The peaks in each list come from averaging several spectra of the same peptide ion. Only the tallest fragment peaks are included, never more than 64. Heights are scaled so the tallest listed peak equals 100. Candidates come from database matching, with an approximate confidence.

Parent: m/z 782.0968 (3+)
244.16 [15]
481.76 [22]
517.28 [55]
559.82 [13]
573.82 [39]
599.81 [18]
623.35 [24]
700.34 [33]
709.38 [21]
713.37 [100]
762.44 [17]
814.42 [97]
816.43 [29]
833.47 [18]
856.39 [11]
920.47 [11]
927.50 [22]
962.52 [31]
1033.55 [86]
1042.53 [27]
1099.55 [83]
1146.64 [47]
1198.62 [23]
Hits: {"IAIVHDIAEAIVGDITPSDGIPK": 0.99}
Formula: C105H174N26O34 | Bond coverage: 11 of 22 | Residues whose order the peaks leave open: I1-I7, P17-I21, P22-K23
Matched peaks: 244.16 [y2] | 713.37 [y7] | 814.42 [y8] | 927.50 [y9] | 1042.53 [y10] | 1099.55 [y11] | 1198.62 [y12] | 599.81 [y12 2+] | 762.44 [b7] | 833.47 [b8] | 962.52 [b9] | 481.76 [b9 2+] | 1033.55 [b10] | 517.28 [b10 2+] | 1146.64 [b11] | 573.82 [b11 2+] | 623.35 [b12 2+] | 709.38 [b14 2+] | 816.43 [b16 2+]

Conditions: This sample is of Zea mays origin. Tandem mass spectra were obtained by CID.